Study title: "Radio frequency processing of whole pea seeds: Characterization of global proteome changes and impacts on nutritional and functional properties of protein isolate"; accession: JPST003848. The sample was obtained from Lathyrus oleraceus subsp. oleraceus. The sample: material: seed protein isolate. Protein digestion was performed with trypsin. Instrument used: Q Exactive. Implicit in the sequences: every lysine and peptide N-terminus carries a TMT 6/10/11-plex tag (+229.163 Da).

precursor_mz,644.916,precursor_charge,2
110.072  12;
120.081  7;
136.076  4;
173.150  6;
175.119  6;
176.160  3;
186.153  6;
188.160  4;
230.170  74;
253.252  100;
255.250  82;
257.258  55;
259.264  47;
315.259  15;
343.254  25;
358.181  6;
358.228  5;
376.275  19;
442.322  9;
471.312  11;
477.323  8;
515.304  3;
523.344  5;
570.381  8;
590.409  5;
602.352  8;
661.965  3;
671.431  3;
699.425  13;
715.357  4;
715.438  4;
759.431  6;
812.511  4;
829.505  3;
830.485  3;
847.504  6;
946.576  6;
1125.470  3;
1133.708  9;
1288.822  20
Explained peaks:
mz,ion
376.275,y1
477.323,y2
590.409,y3
847.504,y5
946.576,y6
343.254,b1
442.322,b2
570.381,b3
699.425,b4
812.511,b5
829.505,y5-H2O
830.485,y5-NH3
315.259,a1
671.431,a4
1288.822,precursor
230.170,intact tag
Call: LVQELTK [near certain, 99%]
Modified residues: only the fixed ones | Chemical formula: C53[13C]8H107N11[15N]2O16 | Theoretical neutral mass: 1287.8168 Da | Cleavages seen: 6 of 6 | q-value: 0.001 | From protein: ArsA/GET3 Anion-transporting ATPase-like domain-containing protein (KIW84_045090, A0A9D4XJF3) | Location: 235-241 | Taxon: Pisum sativum